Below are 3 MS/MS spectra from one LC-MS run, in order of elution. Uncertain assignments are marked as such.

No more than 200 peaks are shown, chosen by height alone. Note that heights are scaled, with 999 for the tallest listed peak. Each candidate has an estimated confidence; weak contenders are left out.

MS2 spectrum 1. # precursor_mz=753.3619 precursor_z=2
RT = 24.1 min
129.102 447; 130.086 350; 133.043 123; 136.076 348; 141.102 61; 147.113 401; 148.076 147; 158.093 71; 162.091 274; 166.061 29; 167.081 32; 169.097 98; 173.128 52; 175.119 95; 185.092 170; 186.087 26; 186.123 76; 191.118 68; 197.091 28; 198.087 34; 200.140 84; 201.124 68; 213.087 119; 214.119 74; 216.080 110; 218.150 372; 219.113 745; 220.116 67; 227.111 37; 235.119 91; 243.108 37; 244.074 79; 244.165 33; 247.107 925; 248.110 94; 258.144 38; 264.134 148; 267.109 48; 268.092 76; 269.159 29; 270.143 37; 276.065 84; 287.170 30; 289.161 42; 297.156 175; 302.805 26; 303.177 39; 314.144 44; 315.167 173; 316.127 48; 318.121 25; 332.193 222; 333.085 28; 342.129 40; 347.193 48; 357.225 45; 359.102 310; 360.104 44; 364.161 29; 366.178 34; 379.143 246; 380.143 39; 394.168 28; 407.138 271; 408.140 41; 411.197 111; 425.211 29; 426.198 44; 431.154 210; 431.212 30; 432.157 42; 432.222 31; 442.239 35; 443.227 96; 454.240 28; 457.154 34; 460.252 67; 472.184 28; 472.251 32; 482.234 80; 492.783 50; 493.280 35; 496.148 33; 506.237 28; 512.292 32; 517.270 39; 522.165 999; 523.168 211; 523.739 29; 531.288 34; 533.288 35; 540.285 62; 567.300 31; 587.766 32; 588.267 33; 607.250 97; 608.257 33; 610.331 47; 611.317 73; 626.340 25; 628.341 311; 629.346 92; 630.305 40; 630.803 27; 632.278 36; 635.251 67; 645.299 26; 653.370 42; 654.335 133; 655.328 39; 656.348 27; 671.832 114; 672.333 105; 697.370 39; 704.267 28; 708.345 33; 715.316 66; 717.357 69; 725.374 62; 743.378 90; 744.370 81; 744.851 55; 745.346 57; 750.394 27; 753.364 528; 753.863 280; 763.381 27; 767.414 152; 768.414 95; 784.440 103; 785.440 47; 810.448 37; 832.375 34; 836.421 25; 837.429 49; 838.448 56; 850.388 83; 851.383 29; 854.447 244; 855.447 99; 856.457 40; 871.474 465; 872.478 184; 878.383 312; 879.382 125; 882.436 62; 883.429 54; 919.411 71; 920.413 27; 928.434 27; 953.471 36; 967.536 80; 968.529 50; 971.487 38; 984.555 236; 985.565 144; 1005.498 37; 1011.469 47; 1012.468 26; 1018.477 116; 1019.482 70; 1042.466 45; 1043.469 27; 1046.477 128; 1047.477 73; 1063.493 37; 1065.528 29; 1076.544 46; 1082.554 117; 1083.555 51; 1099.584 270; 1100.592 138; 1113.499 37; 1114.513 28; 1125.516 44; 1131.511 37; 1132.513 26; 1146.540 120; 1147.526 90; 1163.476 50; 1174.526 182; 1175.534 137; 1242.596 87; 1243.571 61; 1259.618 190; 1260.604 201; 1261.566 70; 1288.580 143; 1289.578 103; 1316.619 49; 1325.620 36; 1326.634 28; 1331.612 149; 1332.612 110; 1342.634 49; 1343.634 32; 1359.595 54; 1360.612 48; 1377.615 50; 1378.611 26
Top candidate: no peptide assigned

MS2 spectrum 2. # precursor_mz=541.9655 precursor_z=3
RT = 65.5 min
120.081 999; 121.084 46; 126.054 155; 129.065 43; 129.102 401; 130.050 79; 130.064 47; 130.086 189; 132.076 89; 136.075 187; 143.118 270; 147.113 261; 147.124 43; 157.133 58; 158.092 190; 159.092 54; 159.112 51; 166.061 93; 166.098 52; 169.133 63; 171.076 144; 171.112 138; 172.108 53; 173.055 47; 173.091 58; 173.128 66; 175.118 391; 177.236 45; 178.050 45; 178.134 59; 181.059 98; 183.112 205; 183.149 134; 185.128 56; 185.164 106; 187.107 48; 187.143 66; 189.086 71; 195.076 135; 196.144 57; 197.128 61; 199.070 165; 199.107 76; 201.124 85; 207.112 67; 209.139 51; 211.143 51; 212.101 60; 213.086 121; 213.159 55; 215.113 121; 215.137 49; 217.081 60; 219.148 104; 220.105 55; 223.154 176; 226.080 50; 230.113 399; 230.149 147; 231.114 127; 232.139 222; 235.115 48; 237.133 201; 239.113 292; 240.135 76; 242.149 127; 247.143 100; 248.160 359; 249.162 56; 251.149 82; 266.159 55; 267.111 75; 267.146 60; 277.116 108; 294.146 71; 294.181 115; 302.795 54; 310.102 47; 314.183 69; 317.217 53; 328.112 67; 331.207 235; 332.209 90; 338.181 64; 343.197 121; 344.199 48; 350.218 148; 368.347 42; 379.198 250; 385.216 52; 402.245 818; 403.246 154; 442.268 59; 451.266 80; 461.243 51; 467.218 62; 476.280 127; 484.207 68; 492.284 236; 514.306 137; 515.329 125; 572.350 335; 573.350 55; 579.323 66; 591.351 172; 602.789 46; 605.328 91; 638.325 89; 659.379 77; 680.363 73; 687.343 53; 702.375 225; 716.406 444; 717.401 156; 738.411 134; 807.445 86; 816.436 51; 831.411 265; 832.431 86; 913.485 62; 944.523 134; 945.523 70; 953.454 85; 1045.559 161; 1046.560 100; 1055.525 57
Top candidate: TQLVHTLN(deam)GSGLAVGR [good]
Explained intensity: 33%
What each peak is: 158.092 = y1-NH3; 175.118 = y1; 212.101 = b2-H2O; 213.086 = b2-NH3; 215.113 = y2-NH3; 230.113 = b2; 231.114 = b2 isotope; 232.139 = y2; 242.149 = int GLA; 314.183 = y3-NH3; 331.207 = y3; 332.209 = y3 isotope; 338.181 = int VHT; 343.197 = b3; 344.199 = b3 isotope; 350.218 = int LVH; 385.216 = y4-NH3; 402.245 = y4; 403.246 = y4 isotope; 442.268 = b4; 451.266 = int LVHT; 515.329 = y5; 572.350 = y6; 573.350 = y6 isotope; 579.323 = b5; 659.379 = y7; 680.363 = b6; 716.406 = y8; 944.523 = y10; 945.523 = y10 isotope; 1045.559 = y11; 1046.560 = y11 isotope

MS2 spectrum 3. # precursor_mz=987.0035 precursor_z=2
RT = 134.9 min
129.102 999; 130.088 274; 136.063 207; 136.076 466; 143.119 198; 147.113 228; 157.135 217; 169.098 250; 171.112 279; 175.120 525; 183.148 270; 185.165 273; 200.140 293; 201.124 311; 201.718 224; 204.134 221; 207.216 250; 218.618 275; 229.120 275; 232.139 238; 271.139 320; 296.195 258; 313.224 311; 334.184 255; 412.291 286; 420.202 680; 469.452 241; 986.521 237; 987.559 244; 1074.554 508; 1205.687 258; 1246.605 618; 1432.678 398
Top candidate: KALVEAN(deam)GDIELAIDNMR [good]
Explained intensity: 36%
What each peak is: 175.120 = y1; 200.140 = b2; 296.195 = b3-NH3; 313.224 = b3; 412.291 = b4; 420.202 = y3; 1074.554 = y9; 1246.605 = y11; 1432.678 = y13

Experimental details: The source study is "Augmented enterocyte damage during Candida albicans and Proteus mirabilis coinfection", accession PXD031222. Species listed for the study: Candida albicans and Proteus mirabilis HI4320. Recorded for this sample: strain: HI4320; medium: KBM cell culture medium; treatment: none (unconditioned medium); time: 5 h. For digestion, trypsin was used. Instrument of acquisition: Q Exactive HF.